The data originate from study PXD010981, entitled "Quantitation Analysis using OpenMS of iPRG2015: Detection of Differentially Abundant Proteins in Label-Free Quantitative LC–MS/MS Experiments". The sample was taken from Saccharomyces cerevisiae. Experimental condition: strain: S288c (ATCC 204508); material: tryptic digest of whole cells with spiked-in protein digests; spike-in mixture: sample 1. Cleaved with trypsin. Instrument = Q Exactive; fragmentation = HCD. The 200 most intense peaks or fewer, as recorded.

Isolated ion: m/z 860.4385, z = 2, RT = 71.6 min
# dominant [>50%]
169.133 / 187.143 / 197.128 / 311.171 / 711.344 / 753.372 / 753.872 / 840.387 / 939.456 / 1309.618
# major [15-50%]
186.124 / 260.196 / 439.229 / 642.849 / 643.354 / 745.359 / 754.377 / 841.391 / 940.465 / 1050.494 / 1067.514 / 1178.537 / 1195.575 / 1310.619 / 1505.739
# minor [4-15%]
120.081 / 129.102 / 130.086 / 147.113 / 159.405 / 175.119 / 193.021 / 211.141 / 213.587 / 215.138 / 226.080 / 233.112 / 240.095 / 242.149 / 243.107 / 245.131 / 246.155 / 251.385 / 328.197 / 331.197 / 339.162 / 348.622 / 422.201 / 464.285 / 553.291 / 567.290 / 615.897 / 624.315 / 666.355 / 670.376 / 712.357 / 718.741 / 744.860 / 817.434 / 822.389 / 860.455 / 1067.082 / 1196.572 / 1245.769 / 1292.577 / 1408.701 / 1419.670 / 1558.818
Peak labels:
mz,ion
147.11,y1 +K
260.20,y2 +L
464.29,y4 +GF
624.32,y5 +C[Carbamidomethyl]
711.34,y6 +S
840.39,y7 +E
939.46,y8 +V
1067.51,y9 +Q
1195.58,y10 +Q
1309.62,y11 +N
1505.74,y13 +PV
753.37,y13^2+
215.14,b2 +TL
129.10,y1-18
130.09,y1-17
1050.49,y9-17
1178.54,y10-17
744.86,y13-17^2+
197.13,b2-18
187.14,a2
211.14,internal LP
243.11,internal NQ
311.17,internal PVN
439.23,internal PVNQ
567.29,internal PVNQQ
666.36,internal PVNQQV
120.08,immonium F
745.36,y13-17^2+ isotope
753.87,y13^2+ isotope
754.38,y13^2+ 2nd isotope
841.39,y7 isotope
940.47,y8 isotope
1196.57,y10 isotope
1310.62,y11 isotope
Call: TLPVNQQVESC[Carbamidomethyl]GFLK
Posterior probability: 0.99
Runners-up: none found
Formula: C75H122N20O24S
Monoisotopic mass: 1718.8662 Da
Protein: U3 small nucleolar RNA-associated protein 13 (UTP13, Q05946)
Location: 236-250
Taxon: Saccharomyces cerevisiae
Neutral mass: 1718.862 Da